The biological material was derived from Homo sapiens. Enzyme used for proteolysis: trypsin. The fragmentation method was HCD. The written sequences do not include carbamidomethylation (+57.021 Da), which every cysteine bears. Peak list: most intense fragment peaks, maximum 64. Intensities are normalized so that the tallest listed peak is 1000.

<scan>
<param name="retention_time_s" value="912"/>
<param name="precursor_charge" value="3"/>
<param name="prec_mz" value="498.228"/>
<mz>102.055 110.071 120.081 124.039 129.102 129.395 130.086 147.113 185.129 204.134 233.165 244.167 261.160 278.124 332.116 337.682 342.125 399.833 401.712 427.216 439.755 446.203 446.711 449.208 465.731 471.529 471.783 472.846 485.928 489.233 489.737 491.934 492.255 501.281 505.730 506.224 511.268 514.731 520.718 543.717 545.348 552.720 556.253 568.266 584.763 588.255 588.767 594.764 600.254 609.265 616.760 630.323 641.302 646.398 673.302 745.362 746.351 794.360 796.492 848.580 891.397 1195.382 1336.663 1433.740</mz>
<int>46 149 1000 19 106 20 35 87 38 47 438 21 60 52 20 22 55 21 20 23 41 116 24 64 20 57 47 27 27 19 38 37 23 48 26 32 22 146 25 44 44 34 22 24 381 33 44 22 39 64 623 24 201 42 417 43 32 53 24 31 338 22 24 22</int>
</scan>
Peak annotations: 147.113 y1+, 891.397 y7+, 446.203 y7++, 514.731 y8++, 588.255 y9++, 616.760 y10++, 673.302 y11++, 449.208 y11+++, 261.160 b2+, 129.102 y1-H2O+, 130.086 y1-NH3+, 505.730 y8-H2O++, 506.224 y8-NH3++, 556.253 y9-CH4SO++, 584.763 y10-CH4SO++, 641.302 y11-CH4SO++, 233.165 a2+, 342.125 int(GM[Oxidation]H), 102.055 imm E, 110.071 imm H, 120.081 imm F
Best candidate: FLGM[Oxidation]HPCERSDK 0.99
PTMs: oxidation on M4; Elemental formula: C62H97N19O20S2; Bonds covered: 6 of 11; Species: Homo sapiens; Order taken from the database: P6-D11